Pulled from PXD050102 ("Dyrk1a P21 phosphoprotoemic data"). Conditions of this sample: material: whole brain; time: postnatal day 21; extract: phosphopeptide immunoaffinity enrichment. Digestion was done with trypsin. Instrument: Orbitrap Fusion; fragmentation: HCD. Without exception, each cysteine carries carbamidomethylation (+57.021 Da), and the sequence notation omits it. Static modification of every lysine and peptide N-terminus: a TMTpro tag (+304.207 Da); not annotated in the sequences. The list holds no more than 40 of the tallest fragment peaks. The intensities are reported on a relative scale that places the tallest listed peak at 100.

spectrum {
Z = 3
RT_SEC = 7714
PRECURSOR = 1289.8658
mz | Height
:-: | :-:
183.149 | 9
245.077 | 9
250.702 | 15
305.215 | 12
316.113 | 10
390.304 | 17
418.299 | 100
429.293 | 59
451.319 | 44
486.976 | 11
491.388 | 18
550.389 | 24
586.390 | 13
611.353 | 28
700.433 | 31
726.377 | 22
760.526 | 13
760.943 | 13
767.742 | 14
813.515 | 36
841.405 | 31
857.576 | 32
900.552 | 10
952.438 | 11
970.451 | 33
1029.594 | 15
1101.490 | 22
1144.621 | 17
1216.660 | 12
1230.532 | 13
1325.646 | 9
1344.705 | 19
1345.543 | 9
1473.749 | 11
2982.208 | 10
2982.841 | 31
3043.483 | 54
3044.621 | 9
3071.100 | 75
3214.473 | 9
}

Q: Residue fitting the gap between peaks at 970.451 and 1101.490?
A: Gap 131.039: methionine (M), residue mass 131.040.

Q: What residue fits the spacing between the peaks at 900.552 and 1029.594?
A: Observed difference: 129.042. Matching residue: glutamate (E). Residue mass: 129.043.

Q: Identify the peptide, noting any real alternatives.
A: LPANISEDAEEGEVS[Phospho]DEDS[Phospho]ADEMEDDCK (prob. 0.99)

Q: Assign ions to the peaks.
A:
- y1+ +K, 451.319
- y2+ +C, 611.353
- y3+ +D, 726.377
- y4+ +D, 841.405
- y5+ +E, 970.451
- y6+ +M, 1101.490
- y7+ +E, 1230.532
- b1+ +L, 418.299
- b3+ +PA, 586.390
- b4+ +N, 700.433
- b5+ +I, 813.515
- b6+ +S, 900.552
- b7+ +E, 1029.594
- b8+ +D, 1144.621
- b10+ +AE, 1344.705
- b11+ +E, 1473.749
- y5-H2O+, 952.438
- a1+, 390.304
- internal ED, 245.077
- internal EDA, 316.113
- cleaved tag, 305.215

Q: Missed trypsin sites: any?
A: The peptide contains none.